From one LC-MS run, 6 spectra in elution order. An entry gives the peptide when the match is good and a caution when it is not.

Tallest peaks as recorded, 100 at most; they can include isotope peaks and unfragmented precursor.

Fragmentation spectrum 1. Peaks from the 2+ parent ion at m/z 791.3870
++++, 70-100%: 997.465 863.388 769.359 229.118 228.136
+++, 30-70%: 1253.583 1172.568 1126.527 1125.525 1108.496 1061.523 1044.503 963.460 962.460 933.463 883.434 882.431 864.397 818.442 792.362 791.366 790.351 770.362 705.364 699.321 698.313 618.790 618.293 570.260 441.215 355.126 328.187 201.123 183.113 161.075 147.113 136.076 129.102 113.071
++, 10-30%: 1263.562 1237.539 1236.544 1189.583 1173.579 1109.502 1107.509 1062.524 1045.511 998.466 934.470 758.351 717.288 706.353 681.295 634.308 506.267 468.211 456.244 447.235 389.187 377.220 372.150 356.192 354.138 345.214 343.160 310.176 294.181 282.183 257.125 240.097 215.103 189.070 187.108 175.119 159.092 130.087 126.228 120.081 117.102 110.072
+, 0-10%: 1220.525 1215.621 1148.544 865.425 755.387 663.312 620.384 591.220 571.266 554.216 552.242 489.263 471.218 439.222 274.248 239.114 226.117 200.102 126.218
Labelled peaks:
147.113  y1 +K
294.181  y2 +F
441.215  y3 +M[+15.9949]
570.260  y4 +E
698.313  y5 +Q
769.359  y6 +A
882.431  y7 +L
997.465  y8 +D
1125.525  y9 +Q
1253.583  y10 +Q
229.118  b2 +LD
328.187  b3 +V
456.244  b4 +Q
129.102  y1-18
130.087  y1-17
377.220  y3-64
552.242  y4-18
681.295  y5-17
818.442  y7-64
933.463  y8-64
1061.523  y9-64
1107.509  y9-18
1108.496  y9-17
1189.583  y10-64
1236.544  y10-17
618.293  y10-18^2
310.176  b3-18
439.222  b4-17
201.123  a2
343.160  internal-DVQ
356.192  internal-VQQ
372.150  internal-QQD
471.218  internal-DVQQ
120.081  imm F
571.266  y4+i
618.790  y10-18^2+i
699.321  y5+i
770.362  y6+i
883.434  y7+i
934.470  y8-64+i
998.466  y8+i
1062.524  y9-64+i
1109.502  y9-17+i
1126.527  y9+i
1237.539  y10-17+i
Peptide matches:
- LDVQQDLAQEM[+15.9949]FK picked at isotope +1 [high, 99%]

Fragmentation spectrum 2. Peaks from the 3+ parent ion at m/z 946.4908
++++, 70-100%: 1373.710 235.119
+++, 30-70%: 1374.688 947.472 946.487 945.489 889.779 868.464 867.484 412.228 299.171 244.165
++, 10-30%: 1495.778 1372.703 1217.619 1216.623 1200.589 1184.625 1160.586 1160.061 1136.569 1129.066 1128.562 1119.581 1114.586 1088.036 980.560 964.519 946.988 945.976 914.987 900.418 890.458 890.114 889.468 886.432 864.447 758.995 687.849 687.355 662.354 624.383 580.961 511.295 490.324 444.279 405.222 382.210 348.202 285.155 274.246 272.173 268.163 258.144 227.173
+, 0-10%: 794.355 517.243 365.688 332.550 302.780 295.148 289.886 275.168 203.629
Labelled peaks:
275.168  y2 +QK
412.228  y3 +H
511.295  y4 +V
624.383  y5 +L
867.484  y7 +GW
980.560  y8 +L
1160.061  y19^2
268.163  b3 +GIP
405.222  b4 +H
258.144  y2-17
348.202  internal-IPH
Peptide matches:
- GIPHIYEGDLM[+15.9949]KEDELLGWLVHQK picked at isotope +1 [fairly high, 90%]

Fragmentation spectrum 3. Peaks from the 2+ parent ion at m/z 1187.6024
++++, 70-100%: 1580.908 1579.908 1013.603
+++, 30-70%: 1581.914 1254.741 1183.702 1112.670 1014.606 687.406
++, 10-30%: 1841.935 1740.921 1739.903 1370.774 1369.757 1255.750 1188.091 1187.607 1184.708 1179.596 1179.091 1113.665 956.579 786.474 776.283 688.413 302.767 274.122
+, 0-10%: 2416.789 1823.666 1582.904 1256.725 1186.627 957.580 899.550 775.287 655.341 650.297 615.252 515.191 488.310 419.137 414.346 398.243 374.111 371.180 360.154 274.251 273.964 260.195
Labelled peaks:
260.195  y2 +LK
488.310  y4 +EV
687.406  y6 +AQ
786.474  y7 +V
899.550  y8 +I
956.579  y9 +G
1013.603  y10 +G
1112.670  y11 +V
1183.702  y12 +A
1254.741  y13 +A
1369.757  y14 +D
1579.908  y16 +PL
274.122  b2 +IC[+57.0215]
515.191  b5-17
615.252  b6-18
775.287  b7-18
776.283  b7-17
360.154  internal-SGNT
419.137  internal-C[+57.0215]SGN
688.413  y6+i
957.580  y9+i
1014.606  y10+i
1113.665  y11+i
1184.708  y12+i
1255.750  y13+i
1580.908  y16+i
1581.914  y16+2i
1582.904  y16+3i
Peptide matches:
- IC[+57.0215]SGNTC[+57.0215]PLDAAVGGIVAQEVLK picked at isotope +2 [high, 99%]

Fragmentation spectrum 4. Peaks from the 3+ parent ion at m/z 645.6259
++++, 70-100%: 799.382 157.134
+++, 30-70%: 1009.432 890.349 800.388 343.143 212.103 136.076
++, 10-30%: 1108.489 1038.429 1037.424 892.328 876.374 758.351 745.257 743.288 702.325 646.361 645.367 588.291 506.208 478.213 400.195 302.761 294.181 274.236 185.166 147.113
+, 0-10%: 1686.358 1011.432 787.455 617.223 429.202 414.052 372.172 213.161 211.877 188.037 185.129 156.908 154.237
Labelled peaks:
147.113  y1 +K
294.181  y2 +F
588.291  y4 +MY
702.325  y5 +N
799.382  y6 +P
400.195  y6^2
185.129  b2 +AI
429.202  b4 +DE
743.288  b6 +YE[+21.9819]
890.349  b7 +F
1037.424  b8 +F
157.134  a2
1009.432  a8
212.103  internal-PN
343.143  internal-PNM
506.208  internal-PNMY
136.076  imm Y
800.388  y6+i
1038.429  b8+i
Peptide matches:
- AIDEYEFFVPNMYFK plus a sodium ion in place of a proton (+21.982 Da), site not determined [fairly high, 90%]

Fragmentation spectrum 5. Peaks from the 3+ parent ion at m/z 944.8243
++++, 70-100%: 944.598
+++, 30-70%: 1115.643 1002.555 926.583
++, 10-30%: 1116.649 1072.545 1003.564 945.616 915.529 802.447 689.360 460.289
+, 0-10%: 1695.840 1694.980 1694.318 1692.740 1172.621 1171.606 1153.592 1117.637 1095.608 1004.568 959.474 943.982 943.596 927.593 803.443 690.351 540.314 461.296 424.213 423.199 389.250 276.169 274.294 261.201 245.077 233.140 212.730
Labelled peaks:
276.169  y2 +TR
389.250  y3 +I
460.289  y4 +A
689.360  y6 +ND
802.447  y7 +L
915.529  y8 +L
1002.555  y9 +S
1115.643  y10 +L
540.314  b5
959.474  b10
1072.545  b11 +L
1171.606  b12 +V
424.213  b4-17
1153.592  b12-18
245.077  internal-DE
461.296  y4+i
803.443  y7+i
1003.564  y9+i
1004.568  y9+2i
1116.649  y10+i
Peptide matches:
- QLQAVM[+15.9949]ASGGLVSN[+0.9840]DEVLSLLNDAITR picked at isotope +1 [low, 55%]
- QLQAVM[+15.9949]ASGGLVSNDEVLSLLNDAITR picked at isotope +2 [very low, 35%]
The 1 Da shift has two readings: isotope or deamidation.

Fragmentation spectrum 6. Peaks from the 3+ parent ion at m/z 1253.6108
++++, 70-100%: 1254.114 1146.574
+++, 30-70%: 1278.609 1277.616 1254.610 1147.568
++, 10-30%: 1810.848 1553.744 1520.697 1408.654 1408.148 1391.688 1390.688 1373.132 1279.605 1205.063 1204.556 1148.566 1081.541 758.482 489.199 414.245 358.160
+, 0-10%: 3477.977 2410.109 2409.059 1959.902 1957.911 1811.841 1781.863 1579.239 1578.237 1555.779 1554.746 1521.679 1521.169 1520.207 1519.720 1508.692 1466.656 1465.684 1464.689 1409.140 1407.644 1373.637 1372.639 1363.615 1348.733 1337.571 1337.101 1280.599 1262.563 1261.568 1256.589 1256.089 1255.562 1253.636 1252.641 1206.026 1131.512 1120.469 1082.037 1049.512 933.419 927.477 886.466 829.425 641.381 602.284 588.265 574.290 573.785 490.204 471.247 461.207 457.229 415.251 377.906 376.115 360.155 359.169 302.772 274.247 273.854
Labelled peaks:
414.245  y4
641.381  y6 +LN
886.466  y8 +MN
1049.512  y9 +Y
1146.574  y10 +P
573.785  y10^2
1277.616  y11 +M
1390.688  y12 +I
1553.744  y13 +Y
1810.848  y15 +EQ
1957.911  y16 +F
1204.556  y20^2
1407.644  y24^2
360.155  b3 +LMD
489.199  b4 +E
602.284  b5 +I
829.425  b7 +VQ
1363.615  y23-17^2
1519.720  y26-17^2
1781.863  b16-17
461.207  a4
574.290  a5
358.160  internal-DEI
376.115  internal-MDE
457.229  internal-DEIV
415.251  y4+i
490.204  b4+i
1147.568  y10+i
1148.566  y10+2i
1205.063  y20^2+i
1278.609  y11+i
1279.605  y11+2i
1280.599  y11+3i
1391.688  y12+i
1408.148  y24^2+i
1408.654  y24^2+2i
1554.746  y13+i
1811.841  y15+i
Peptide matches:
- LMDEIVQLAAYTPTDHFEQYIMPYMNLNPAAR picked at isotope +3 [fairly high, 90%]
- LMDEIVQ[+0.9840]LAAYTPTDHFEQYIMPYMNLNPAAR picked at isotope +2 [very low, 5%]
The 1 Da shift has two readings: isotope or deamidation.

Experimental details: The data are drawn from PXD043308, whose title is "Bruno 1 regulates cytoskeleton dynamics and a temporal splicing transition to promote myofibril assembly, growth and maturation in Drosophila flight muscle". Sample organism: Drosophila melanogaster. The study examines how the CELF family RNA-binding protein Bruno 1 (Bru1) controls myofibril assembly, growth and maturation and a developmental splicing transition in Drosophila indirect flight muscle. Whole-proteome label-free mass spectrometry compared control (w1118) and bru1 mutant (bru1M2) flight muscle at 72 h after puparium formation and in 1-day adults, with 4 biological replicates per genotype, alongside mRNA-Seq. For digestion, trypsin was used. Spectra were recorded on Q Exactive HF using HCD fragmentation.